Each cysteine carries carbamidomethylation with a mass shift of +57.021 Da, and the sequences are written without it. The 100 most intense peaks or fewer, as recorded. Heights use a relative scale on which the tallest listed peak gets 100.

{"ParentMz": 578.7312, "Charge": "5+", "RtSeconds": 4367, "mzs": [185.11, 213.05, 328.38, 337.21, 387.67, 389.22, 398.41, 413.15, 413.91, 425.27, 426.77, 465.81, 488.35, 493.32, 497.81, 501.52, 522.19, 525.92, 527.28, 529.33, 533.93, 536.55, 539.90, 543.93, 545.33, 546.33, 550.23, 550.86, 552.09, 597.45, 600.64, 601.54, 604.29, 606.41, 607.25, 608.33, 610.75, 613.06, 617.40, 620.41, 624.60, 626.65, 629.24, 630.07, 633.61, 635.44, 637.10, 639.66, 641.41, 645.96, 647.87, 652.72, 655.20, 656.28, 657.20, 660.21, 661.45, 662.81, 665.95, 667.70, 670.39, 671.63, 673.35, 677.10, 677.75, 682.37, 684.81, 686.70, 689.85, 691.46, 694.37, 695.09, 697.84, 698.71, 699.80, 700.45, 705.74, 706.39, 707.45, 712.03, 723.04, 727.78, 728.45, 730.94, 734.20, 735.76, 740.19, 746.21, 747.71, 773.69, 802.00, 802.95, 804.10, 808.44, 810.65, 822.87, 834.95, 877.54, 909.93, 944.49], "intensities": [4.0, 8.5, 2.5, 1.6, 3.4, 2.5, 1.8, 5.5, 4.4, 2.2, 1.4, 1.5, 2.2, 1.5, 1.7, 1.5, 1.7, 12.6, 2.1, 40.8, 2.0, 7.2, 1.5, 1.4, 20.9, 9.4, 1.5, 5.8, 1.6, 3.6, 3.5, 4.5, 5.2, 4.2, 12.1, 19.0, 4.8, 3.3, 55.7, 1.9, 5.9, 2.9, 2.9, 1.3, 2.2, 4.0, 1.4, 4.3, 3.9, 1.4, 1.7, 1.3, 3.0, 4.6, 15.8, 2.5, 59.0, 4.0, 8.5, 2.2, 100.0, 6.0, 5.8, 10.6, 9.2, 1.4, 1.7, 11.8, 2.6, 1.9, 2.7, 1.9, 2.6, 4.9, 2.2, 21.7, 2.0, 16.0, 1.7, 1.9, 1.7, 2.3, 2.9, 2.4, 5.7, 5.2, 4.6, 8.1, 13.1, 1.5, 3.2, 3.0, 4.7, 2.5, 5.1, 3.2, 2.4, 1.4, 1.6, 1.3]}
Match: VLPDPKPARSCVAVKTVPLSTQGVKIE (0.99)
Mass error: +1.3 ppm
Intensity explained: 20%
Bond coverage: 10 of 26
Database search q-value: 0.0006
Taxon: Schizosaccharomyces pombe
Residues the ladder does not order: V1-L2, P3-D4, P5-V14, K15-V17, P18-L19, K25-E27
Peak assignments:
  185.11 a2
  213.05 b2
  389.22 y3
  425.27 b4
  488.35 y4
  545.33 y5
  546.33 y5 isotope
  607.25 b17^3+
  673.35 y6
  677.10 b19^3+
  700.45 y13^2+
  706.39 b20^3+
  746.21 b14^2+
  747.71 y21^3+ or b7

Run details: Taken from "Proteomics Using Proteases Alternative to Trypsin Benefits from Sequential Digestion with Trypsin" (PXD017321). This sample is of Schizosaccharomyces pombe OY26 origin. Experimental condition: strain: oy26; material: whole cell lysate; extract: in-gel digest with GluC. Proteins were proteolysed with Glu-C. Fragmentation by CID; spectra measured on LTQ Orbitrap Elite. Fragment masses are of low resolution, good to about 0.5 m/z.